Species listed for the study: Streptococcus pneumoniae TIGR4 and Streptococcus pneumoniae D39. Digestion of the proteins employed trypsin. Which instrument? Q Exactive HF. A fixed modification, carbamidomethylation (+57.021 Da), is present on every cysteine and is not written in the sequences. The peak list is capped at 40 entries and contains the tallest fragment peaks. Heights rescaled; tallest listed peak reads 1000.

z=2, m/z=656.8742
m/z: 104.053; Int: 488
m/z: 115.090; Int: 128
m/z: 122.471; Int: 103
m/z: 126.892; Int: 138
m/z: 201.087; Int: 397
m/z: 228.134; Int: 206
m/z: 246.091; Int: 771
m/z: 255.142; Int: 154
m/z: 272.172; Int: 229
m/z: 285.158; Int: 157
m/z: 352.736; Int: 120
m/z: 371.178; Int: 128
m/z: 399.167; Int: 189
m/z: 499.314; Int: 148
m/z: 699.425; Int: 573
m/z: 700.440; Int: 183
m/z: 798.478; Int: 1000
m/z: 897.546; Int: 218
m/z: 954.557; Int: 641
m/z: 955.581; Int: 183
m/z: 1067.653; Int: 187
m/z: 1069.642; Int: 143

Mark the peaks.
{"104.053": "immonium M", "228.134": "int. NL", "246.091": "b2", "255.142": "y2-17", "272.172": "y2", "399.167": "b4-17", "699.425": "y6", "798.478": "y7", "897.546": "y8", "954.557": "y9", "1067.653": "y10"}

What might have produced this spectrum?
MNLGVVTVNLPR [99%]

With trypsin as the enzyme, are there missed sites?
The peptide contains none.

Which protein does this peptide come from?
Anaerobic ribonucleoside-triphosphate reductase (nrdD, A0A0H2ZR20, Streptococcus pneumoniae), residues 419 to 430.